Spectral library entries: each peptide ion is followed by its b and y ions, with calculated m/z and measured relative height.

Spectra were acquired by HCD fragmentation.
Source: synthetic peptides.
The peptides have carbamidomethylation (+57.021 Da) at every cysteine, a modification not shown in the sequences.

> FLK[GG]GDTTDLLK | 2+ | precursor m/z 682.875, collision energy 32
147.113 17 y1
260.197 13 y2
261.160 11 b2
373.281 11 y3
488.308 5 y4
496.738 2 b8(2+)
503.298 42 b3
552.798 42 y9(2+)
560.319 2 b4
589.356 5 y5
609.340 20 y10(2+)
690.403 15 y6
776.394 1 b6
805.430 11 y7
862.452 100 y8
992.468 6 b8
1104.589 49 y9
1217.674 2 y10
1218.636 2 b10

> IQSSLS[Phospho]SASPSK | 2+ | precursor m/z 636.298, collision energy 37
147.113 65 y1
234.145 29 y2
242.150 43 b2
329.182 10 b3
331.198 100 y3
418.230 35 y4
489.267 10 y5
1030.445 18 y10

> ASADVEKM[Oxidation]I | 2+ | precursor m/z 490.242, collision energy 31
132.102 37 y1
159.076 100 b2
279.137 25 y2
318.175 9 y5(2+)
345.140 38 b4
407.232 38 y3
444.209 8 b5
454.723 13 y8(2+)
536.275 52 y4
573.251 10 b6
635.343 52 y5
701.346 16 b7
750.370 87 y6
821.407 71 y7
848.382 30 b8
908.439 15 y8

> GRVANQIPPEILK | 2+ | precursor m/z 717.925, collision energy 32
147.113 24 y1
214.130 1 b2
260.197 29 y2
313.672 4 b6(2+)
370.214 3 b7(2+)
373.281 10 y3
418.741 5 b8(2+)
467.267 1 b9(2+)
502.324 1 y4
531.788 10 b10(2+)
588.330 9 b11(2+)
599.376 9 y5
626.337 19 b6
696.429 61 y6
739.421 100 b7
809.513 2 y7
836.474 6 b8
1062.569 53 b10
1175.653 29 b11
1288.737 16 b12

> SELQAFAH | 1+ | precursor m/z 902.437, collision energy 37
156.077 100 y1
217.082 49 b2
227.114 38 y2
330.166 17 b3
374.182 14 y3
445.219 8 y4
458.225 7 b4
529.262 10 b5